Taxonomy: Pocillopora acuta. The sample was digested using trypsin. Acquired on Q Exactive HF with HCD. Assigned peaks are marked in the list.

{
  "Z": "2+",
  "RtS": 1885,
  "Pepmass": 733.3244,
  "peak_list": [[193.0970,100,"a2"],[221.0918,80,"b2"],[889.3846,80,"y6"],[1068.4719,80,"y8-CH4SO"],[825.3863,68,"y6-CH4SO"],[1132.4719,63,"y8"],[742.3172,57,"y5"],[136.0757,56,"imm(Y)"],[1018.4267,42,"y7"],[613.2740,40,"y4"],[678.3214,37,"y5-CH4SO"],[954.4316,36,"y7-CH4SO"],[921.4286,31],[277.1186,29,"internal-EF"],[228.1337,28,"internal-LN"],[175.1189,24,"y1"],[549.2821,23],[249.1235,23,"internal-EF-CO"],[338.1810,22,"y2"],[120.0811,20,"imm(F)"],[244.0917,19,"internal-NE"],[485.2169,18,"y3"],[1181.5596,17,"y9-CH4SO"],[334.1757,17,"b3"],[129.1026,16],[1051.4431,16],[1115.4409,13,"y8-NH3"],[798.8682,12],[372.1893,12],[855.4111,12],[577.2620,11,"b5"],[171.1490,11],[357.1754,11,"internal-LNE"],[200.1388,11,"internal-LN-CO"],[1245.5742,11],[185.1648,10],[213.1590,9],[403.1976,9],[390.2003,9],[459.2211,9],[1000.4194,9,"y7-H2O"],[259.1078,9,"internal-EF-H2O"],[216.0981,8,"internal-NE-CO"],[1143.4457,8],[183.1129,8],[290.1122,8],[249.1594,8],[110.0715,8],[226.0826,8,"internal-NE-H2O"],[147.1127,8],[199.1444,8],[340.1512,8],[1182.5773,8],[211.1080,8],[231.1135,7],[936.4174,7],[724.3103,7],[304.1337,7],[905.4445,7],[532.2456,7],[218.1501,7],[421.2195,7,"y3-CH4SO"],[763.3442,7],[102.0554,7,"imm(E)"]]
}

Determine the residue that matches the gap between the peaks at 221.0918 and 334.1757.
Gap of 113.0839 observed, consistent with residue mass 113.0841 for leucine or isoleucine (L/I).

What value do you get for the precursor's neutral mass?
M = (m/z − 1.00728) × 2 = 1464.634 Da.

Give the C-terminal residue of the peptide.
Arginine (R)

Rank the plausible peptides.
GYLNEFEQM(+15.99)YR (secure, 99%)

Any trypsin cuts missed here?
No site was missed.